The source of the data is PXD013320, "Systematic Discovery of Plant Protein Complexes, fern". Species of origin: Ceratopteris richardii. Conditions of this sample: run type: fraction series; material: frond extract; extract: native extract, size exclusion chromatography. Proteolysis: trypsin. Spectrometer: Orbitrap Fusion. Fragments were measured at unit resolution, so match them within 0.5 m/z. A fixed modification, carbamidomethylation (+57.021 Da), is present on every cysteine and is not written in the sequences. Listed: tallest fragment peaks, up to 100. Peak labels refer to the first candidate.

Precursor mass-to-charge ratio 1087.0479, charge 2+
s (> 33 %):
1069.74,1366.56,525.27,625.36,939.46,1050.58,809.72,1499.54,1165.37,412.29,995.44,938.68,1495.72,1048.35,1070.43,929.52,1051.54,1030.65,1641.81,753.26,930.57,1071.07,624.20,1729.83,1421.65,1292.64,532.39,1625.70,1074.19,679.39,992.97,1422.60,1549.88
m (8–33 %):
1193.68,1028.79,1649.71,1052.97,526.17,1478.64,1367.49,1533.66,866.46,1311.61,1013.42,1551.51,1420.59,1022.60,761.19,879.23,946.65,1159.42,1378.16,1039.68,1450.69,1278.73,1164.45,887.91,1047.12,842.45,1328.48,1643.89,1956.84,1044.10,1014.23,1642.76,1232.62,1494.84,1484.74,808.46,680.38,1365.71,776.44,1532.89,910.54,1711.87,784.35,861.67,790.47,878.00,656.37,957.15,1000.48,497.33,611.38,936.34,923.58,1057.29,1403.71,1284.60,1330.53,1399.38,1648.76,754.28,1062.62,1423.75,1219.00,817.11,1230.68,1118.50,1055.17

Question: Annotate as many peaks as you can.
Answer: 532.39 -> y5, 679.39 -> y6 +F, 808.46 -> y7 +E, 936.34 -> y8 +Q, 1050.58 -> y9 +N, 1164.45 -> y10 +N, 1292.64 -> y11 +Q, 1420.59 -> y12 +Q, 1549.88 -> y13 +E, 1648.76 -> y14 +V, 938.68 -> y17^2 +GGI, 995.44 -> y18^2 +L, 1030.65 -> y19^2 +A, 412.29 -> b5, 525.27 -> b6 +I, 624.20 -> b7 +V, 753.26 -> b8 +E, 1365.71 -> b13, 1494.84 -> b14 +E, 1641.81 -> b15 +F, 790.47 -> y7-18, 1403.71 -> y12-17, 1711.87 -> b16-17, 497.33 -> a6, 754.28 -> b8 iso1, 1051.54 -> y9 iso1, 1642.76 -> b15 iso1

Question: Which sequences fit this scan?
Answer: {"(+42.01)-AALGGIVEQQNNQEFSNLAK": 0.99}